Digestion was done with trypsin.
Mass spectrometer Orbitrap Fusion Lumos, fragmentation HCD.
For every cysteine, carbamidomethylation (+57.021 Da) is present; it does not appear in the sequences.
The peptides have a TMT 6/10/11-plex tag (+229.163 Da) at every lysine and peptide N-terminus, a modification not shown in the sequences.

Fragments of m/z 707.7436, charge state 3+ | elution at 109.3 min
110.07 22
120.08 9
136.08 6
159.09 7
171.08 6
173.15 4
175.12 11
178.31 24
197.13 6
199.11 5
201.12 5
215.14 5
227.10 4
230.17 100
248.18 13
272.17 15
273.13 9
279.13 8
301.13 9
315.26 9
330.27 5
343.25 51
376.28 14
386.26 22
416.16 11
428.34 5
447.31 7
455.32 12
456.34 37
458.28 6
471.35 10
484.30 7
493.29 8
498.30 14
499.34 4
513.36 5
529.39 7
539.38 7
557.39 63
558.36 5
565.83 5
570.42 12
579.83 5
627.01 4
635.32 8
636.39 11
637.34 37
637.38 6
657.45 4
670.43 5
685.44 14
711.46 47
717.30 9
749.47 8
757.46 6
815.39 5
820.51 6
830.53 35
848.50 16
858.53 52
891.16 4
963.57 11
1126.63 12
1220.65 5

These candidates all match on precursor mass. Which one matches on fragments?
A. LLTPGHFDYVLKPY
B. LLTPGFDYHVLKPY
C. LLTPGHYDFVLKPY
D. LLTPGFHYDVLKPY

Choice D, LLTPGFHYDVLKPY.

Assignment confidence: high
Ion assignments: cleaved tag at 230.17 | b(3) at 557.39 | b(6) at 858.53 | b(1) at 343.25 | b(5) at 711.46 | b(2) at 456.34 | b(9)++ at 637.34 | a(6) at 830.53 | immonium H at 110.07 | b(7)++ at 498.30 | internal DVLK at 685.44 | y(7) at 1126.63 | internal KP at 455.32 | internal VLK at 570.42 | internal HYD at 416.16 | y(6) at 963.57 | y(3) at 636.39 | internal LK at 471.35 | internal PGFHYD at 717.30 | a(1) at 315.26 | immonium F at 120.08 | internal HY-CO at 273.13 | internal HY at 301.13 | y(4) at 749.47 | y(2) at 279.13 | a(3) at 529.39 | b(3)-H2O at 539.38 | internal LT-H2O at 197.13 | immonium Y at 136.08 | b(8)++ at 579.83 | a(2) at 428.34 | internal LT at 215.14 | internal TP at 199.11